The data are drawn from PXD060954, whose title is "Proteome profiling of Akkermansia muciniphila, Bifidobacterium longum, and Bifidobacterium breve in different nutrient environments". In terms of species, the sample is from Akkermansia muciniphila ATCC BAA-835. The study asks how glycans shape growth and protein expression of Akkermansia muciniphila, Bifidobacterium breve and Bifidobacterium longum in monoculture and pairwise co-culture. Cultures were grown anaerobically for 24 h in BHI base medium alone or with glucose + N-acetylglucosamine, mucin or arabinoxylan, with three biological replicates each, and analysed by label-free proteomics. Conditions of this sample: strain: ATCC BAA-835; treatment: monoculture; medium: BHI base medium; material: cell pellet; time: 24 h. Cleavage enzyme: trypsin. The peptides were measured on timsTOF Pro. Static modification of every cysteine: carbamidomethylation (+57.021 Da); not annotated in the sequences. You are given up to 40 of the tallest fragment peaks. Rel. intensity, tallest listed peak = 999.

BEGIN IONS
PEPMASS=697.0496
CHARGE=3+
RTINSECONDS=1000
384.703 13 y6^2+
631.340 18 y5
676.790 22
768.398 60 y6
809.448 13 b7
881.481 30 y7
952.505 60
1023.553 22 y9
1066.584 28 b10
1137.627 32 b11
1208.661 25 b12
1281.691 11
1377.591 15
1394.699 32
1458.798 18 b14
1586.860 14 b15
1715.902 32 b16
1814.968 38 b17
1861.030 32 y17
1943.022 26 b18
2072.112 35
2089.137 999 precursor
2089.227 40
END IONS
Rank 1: VELRPVDSGLAALHQEVQK
Conf.: high
Chemical formula: C91H153N27O29; Calculated mass: 2088.1328 Da; Precursor error: -2.8 ppm; Share of listed intensity explained: 87%; Cleavages seen: 11 of 18; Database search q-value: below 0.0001; Protein: Uncharacterized protein (Amuc_1704, B2UMG6); Species: Akkermansia muciniphila